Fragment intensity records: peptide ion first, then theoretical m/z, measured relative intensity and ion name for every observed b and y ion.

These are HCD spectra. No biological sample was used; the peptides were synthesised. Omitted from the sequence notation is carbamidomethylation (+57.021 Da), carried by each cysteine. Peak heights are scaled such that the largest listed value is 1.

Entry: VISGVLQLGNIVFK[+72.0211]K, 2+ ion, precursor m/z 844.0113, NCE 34
    147.113 <0.17> (y1)
    213.160 <0.48> (b2)
    300.192 <0.11> (b3)
    347.229 <0.65> (y2)
    357.213 <0.66> (b4)
    456.282 <0.36> (b5)
    494.297 <0.91> (y3)
    569.366 <0.08> (b6)
    593.366 <0.50> (y4)
    697.424 <0.09> (b7)
    706.450 <0.11> (y5)
    810.508 <0.05> (b8)
    820.493 <0.15> (y6)
    867.530 <0.02> (b9)
    877.514 <1.00> (y7)
    981.573 <0.07> (b10)
    990.598 <0.80> (y8)
    1094.657 <0.04> (b11)
    1118.657 <0.47> (y9)
    1231.741 <0.78> (y10)
    1330.809 <0.06> (y11)
    1387.831 <0.12> (y12)
    1474.863 <0.38> (y13)

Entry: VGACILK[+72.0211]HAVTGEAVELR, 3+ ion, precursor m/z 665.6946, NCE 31
    157.097 <1.00> (b2)
    175.119 <0.58> (y1)
    228.134 <0.41> (b3)
    288.203 <0.37> (y2)
    294.179 <0.06> (y5++)
    387.211 <0.08> (y7++)
    417.246 <0.15> (y3)
    437.735 <0.01> (y8++)
    476.258 <0.03> (b8++)
    487.269 <0.07> (y9++)
    516.314 <0.14> (y4)
    587.351 <0.32> (y5)
    591.317 <0.30> (y11++)
    611.834 <0.12> (b11++)
    614.333 <0.04> (b6)
    704.866 <0.02> (b13++)
    716.394 <0.06> (y6)
    747.917 <0.23> (y13++)
    773.415 <0.40> (y7)
    804.459 <0.47> (y14++)
    874.463 <0.78> (y8)
    910.982 <0.07> (b17++)
    919.993 <0.04> (y16++)
    948.504 <0.33> (y17++)
    951.508 <0.06> (b8)
    973.531 <0.22> (y9)
    1022.545 <0.04> (b9)
    1044.568 <0.40> (y10)
    1181.627 <0.37> (y11)
    1381.743 <0.03> (y12)
    1607.911 <0.03> (y14)

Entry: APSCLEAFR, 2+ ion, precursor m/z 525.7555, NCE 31
    169.097 <0.33> (b2)
    175.119 <0.26> (y1)
    256.129 <0.13> (b3)
    318.179 <0.01> (y5++)
    322.187 <0.05> (y2)
    393.224 <0.19> (y3)
    398.195 <0.10> (y6++)
    416.160 <0.06> (b4)
    441.711 <0.01> (y7++)
    490.237 <0.94> (y8++)
    522.267 <0.40> (y4)
    529.244 <0.05> (b5)
    635.351 <0.38> (y5)
    658.286 <0.04> (b6)
    729.324 <0.01> (b7)
    795.382 <0.40> (y6)
    882.414 <1.00> (y7)
    979.467 <0.11> (y8)

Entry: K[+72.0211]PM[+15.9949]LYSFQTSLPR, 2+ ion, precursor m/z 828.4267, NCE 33
    175.119 <1.00> (y1)
    272.172 <0.26> (y2)
    298.176 <0.33> (b2)
    445.212 <0.25> (b3)
    472.288 <0.07> (y4)
    558.296 <0.09> (b4)
    573.336 <0.18> (y5)
    636.302 <0.07> (b10++)
    701.394 <0.24> (y6)
    721.359 <0.10> (b5)
    728.369 <0.20> (y12++)
    848.462 <0.28> (y7)
    935.495 <0.82> (y8)
    1083.518 <0.11> (b8)
    1098.558 <0.96> (y9)
    1211.642 <0.65> (y10)
    1358.677 <0.17> (y11)

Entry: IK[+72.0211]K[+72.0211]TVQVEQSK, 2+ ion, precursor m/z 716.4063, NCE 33
    147.113 <0.10> (y1)
    234.145 <0.16> (y2)
    314.207 <0.55> (b2)
    362.203 <0.17> (y3)
    421.753 <0.02> (b6++)
    471.287 <0.01> (b7++)
    491.246 <0.27> (y4)
    514.324 <0.22> (b3)
    559.806 <0.03> (y9++)
    590.314 <0.25> (y5)
    615.371 <0.04> (b4)
    659.864 <0.25> (y10++)
    714.440 <0.02> (b5)
    718.373 <0.26> (y6)
    817.441 <0.24> (y7)
    842.498 <0.03> (b6)
    918.489 <0.81> (y8)
    941.567 <0.02> (b7)
    1118.605 <1.00> (y9)
    1318.721 <0.05> (y10)

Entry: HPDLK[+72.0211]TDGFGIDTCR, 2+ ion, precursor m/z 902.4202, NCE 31
    175.119 <0.36> (y1)
    235.119 <1.00> (b2)
    350.146 <0.08> (b3)
    440.214 <0.01> (b7++)
    463.230 <0.09> (b4)
    663.346 <0.03> (b5)
    721.330 <0.03> (y6)
    735.349 <0.01> (b13++)
    764.394 <0.01> (b6)
    833.891 <0.01> (y14++)
    879.421 <0.09> (b7)
    925.420 <0.04> (y8)
    936.442 <0.01> (b8)
    1040.447 <0.01> (y9)
    1083.510 <0.05> (b9)
    1140.532 <0.01> (b10)
    1253.616 <0.02> (b11)
    1341.610 <0.01> (y11)

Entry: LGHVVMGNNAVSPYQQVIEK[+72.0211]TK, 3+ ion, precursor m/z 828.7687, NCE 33
    147.113 <0.40> (y1)
    171.113 <0.14> (b2)
    248.160 <0.29> (y2)
    308.172 <0.42> (b3)
    407.240 <0.49> (b4)
    448.277 <0.41> (y3)
    461.732 <0.71> (b9++)
    497.250 <0.62> (b10++)
    506.309 <0.59> (b5)
    577.319 <0.62> (y4)
    637.349 <0.32> (b6)
    653.356 <0.55> (y10++)
    690.403 <0.71> (y5)
    696.872 <0.34> (y11++)
    789.472 <0.51> (y6)
    808.413 <0.46> (b8)
    917.530 <0.41> (y7)
    922.456 <0.35> (b9)
    993.493 <0.95> (b10)
    1045.589 <0.38> (y8)
    1092.562 <0.37> (b11)
    1179.594 <0.40> (b12)
    1208.652 <0.28> (y9)
    1305.705 <1.00> (y10)
    1392.737 <0.92> (y11)

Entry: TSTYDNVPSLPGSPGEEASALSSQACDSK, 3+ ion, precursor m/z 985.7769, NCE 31
    147.113 <0.43> (y1)
    189.087 <0.05> (b2)
    234.145 <0.68> (y2)
    290.135 <0.09> (b3)
    349.172 <0.35> (y3)
    441.685 <0.08> (y8++)
    453.198 <0.05> (b4)
    498.227 <0.01> (y9++)
    509.202 <0.47> (y4)
    568.225 <0.06> (b5)
    577.261 <0.02> (y11++)
    580.240 <0.68> (y5)
    682.268 <0.04> (b6)
    708.298 <0.33> (y6)
    781.336 <0.54> (b7)
    795.330 <0.74> (y7)
    818.860 <0.86> (y16++)
    862.376 <0.10> (y17++)
    878.389 <0.02> (b8)
    882.362 <1.00> (y8)
    939.413 <0.62> (y19++)
    995.446 <0.97> (y9)
    995.955 <0.16> (y20++)
    1066.483 <0.49> (y10)
    1078.505 <0.26> (b10)
    1087.997 <0.55> (y22++)
    1153.515 <0.77> (y11)
    1194.553 <0.01> (y24++)
    1224.552 <0.26> (y12)
    1232.579 <0.04> (b12)
    1319.611 <0.06> (b13)
    1353.595 <0.14> (y13)
    1473.686 <0.01> (b15)
    1539.659 <0.04> (y15)
    1636.712 <0.02> (y16)
    1780.765 <0.04> (y18)
    1877.818 <0.02> (y19)

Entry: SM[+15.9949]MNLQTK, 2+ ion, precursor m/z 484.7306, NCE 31
    147.113 <0.32> (y1)
    235.075 <0.60> (b2)
    248.160 <0.26> (y2)
    302.177 <0.03> (y5++)
    366.115 <0.04> (b3)
    376.219 <0.23> (y3)
    441.215 <0.10> (y7++)
    480.158 <0.04> (b4)
    489.303 <0.16> (y4)
    593.242 <0.05> (b5)
    603.346 <0.32> (y5)
    721.301 <0.01> (b6)
    734.387 <1.00> (y6)
    822.348 <0.01> (b7)
    881.422 <0.01> (y7)

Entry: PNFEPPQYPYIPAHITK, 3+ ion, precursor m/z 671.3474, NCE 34
    147.113 <0.52> (y1)
    212.103 <0.51> (b2)
    248.160 <0.26> (y2)
    333.700 <0.11> (y6++)
    359.171 <0.16> (b3)
    361.245 <0.10> (y3)
    488.214 <0.44> (b4)
    498.303 <0.15> (y4)
    585.267 <0.42> (b5)
    666.393 <1.00> (y6)
    779.477 <0.16> (y7)
    810.378 <0.45> (b7)
    942.541 <0.14> (y8)
    973.441 <0.17> (b8)
    1039.594 <0.30> (y9)

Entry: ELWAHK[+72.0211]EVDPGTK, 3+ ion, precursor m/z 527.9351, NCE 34
    147.113 <0.12> (y1)
    201.621 <0.03> (y4++)
    243.134 <0.03> (b2)
    248.160 <0.06> (y2)
    305.182 <0.06> (y3)
    319.158 <0.02> (b5++)
    402.235 <1.00> (y4)
    517.262 <0.05> (y5)
    541.777 <0.08> (y9++)
    577.296 <0.20> (y10++)
    616.330 <0.05> (y6)
    670.336 <0.05> (y11++)
    745.373 <0.06> (y7)
    945.489 <0.09> (y8)
    1153.585 <0.01> (y10)

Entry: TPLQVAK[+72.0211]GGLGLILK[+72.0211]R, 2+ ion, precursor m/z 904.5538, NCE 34
    175.119 <0.20> (y1)
    199.108 <0.16> (b2)
    312.192 <0.16> (b3)
    375.235 <0.07> (y2)
    440.250 <0.40> (b4)
    488.319 <0.11> (y3)
    539.319 <0.14> (b5)
    601.403 <0.08> (y4)
    610.356 <0.08> (b6)
    714.487 <0.04> (y5)
    771.509 <0.17> (y6)
    810.472 <0.03> (b7)
    854.030 <0.03> (y15++)
    884.593 <0.07> (y7)
    941.614 <0.18> (y8)
    998.636 <1.00> (y9)
    1198.752 <0.53> (y10)
    1269.789 <1.00> (y11)
    1368.857 <0.50> (y12)
    1496.916 <0.19> (y13)
    1610.000 <0.11> (y14)